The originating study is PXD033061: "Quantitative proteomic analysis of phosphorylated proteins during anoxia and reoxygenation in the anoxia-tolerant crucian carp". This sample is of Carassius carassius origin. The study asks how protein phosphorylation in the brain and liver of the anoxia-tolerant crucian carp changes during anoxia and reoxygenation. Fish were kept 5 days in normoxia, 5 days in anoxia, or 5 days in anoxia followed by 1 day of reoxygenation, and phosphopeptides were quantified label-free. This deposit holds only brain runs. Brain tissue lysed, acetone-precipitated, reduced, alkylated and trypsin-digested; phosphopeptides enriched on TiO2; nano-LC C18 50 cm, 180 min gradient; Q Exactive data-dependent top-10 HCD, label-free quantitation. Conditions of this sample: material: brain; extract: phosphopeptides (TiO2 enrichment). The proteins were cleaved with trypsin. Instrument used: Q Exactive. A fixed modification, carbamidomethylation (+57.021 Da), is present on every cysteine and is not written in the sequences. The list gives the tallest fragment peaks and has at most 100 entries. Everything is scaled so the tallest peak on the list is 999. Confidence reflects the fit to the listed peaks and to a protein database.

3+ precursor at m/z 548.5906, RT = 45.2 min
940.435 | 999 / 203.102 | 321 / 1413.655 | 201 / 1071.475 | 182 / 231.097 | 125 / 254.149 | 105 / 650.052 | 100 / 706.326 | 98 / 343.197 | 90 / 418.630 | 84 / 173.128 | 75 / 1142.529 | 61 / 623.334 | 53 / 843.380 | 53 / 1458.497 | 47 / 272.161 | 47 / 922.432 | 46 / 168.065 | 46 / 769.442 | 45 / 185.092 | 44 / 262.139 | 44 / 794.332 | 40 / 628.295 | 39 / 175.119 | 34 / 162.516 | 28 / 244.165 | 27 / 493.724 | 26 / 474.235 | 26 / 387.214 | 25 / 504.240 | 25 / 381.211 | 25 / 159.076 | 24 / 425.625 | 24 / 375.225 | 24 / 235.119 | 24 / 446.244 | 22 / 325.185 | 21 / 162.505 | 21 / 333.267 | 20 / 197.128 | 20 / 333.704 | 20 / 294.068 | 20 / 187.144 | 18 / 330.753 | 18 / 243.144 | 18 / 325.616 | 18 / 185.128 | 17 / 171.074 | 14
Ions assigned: 262.139 (y2 +DK), 375.225 (y3 +L), 706.326 (y6 +SED), 843.380 (y7 +H), 940.435 (y8 +P), 1071.475 (y9 +M), 1142.529 (y10 +A), 628.295 (y11++ +L), 1413.655 (y13 +GT), 231.097 (b2 +TE), 922.432 (y8-H2O), 504.240 (b10-H2O++), 203.102 (a2), 159.076 (internal-GT), 185.128 (internal-LA), 235.119 (internal-PH), 254.149 (internal-GTL-H2O), 272.161 (internal-GTL), 343.197 (internal-GTLA)
Ranked matches:
#1 TEGTLAMPHSEDLDK (confident)
Mods: none; Calculated mass: 1642.7509 Da; Backbone bonds with an ion: 9 of 14; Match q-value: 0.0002; Neutral mass: 1642.750 Da; Order not fixed by the main ion series: T1-E2, G3-T4, S10-D12, D14-K15